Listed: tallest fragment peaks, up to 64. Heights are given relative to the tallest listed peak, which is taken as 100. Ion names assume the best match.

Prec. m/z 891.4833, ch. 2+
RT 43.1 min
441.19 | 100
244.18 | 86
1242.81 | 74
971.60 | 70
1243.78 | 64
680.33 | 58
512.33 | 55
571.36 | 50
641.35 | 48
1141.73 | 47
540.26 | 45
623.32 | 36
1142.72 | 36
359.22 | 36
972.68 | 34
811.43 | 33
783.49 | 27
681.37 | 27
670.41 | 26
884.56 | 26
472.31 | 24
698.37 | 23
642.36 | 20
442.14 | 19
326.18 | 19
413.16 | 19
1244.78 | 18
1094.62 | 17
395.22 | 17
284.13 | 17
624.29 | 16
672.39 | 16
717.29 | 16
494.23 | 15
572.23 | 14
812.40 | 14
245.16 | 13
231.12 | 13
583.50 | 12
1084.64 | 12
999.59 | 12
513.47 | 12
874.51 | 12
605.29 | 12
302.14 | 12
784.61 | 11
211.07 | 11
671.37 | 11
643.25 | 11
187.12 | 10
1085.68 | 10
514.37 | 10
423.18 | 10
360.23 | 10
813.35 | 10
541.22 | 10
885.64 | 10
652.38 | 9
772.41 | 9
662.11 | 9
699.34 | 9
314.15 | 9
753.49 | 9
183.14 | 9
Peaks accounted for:
- a2, 183.14
- b2, 211.07
- y2, 244.18
- b3, 326.18
- y3, 359.22
- y3 13C, 360.23
- a4, 413.16
- b4-H2O, 423.18
- b4, 441.19
- b4 13C, 442.14
- y4, 472.31
- b5, 540.26
- b5 13C, 541.22
- y5, 571.36
- y5 13C, 572.23
- b6-H2O, 623.32
- b6, 641.35
- b6 13C, 642.36
- y6-H2O, 652.38
- y6, 670.41
- y6 13C, 671.37
- b7-H2O, 680.33
- b7, 698.37
- b7 13C, 699.34
- y7, 783.49
- y7 13C, 784.61
- b8, 811.43
- b8 13C, 812.40
- y8, 884.56
- y8 13C, 885.64
- y9, 971.60
- y9 13C, 972.68
- b10, 999.59
- y10, 1084.64
- y10 13C, 1085.68
- b11-H2O, 1094.62
- y11, 1141.73
- y11 13C, 1142.72
- y12, 1242.81
- y12 13C, 1243.78
Putative IDs:
* [-17.0265]-QVDDVTGLSTLVVIDPK 99%
PTMs: cyclisation to pyroglutamate on the N-terminus
Formula: C79H132N18O28
Backbone bonds with an ion: 14 of 16
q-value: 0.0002
Stretches of unproven order: Q1-V2, P16-K17

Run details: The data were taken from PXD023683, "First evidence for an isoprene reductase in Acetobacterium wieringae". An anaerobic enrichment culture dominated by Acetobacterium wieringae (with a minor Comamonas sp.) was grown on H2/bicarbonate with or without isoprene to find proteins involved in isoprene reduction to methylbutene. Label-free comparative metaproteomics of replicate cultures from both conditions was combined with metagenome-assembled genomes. Recorded for this sample: organism: enrichment culture (Acetobacterium wieringae and Comamonas sp.); material: cells; medium: H2/bicarbonate minimal medium; treatment: no isoprene; time: 10 days. Digestion protease: trypsin. Data were collected with HCD fragmentation on Orbitrap Fusion Lumos. The fragment scans are low resolution (about ±0.5 m/z).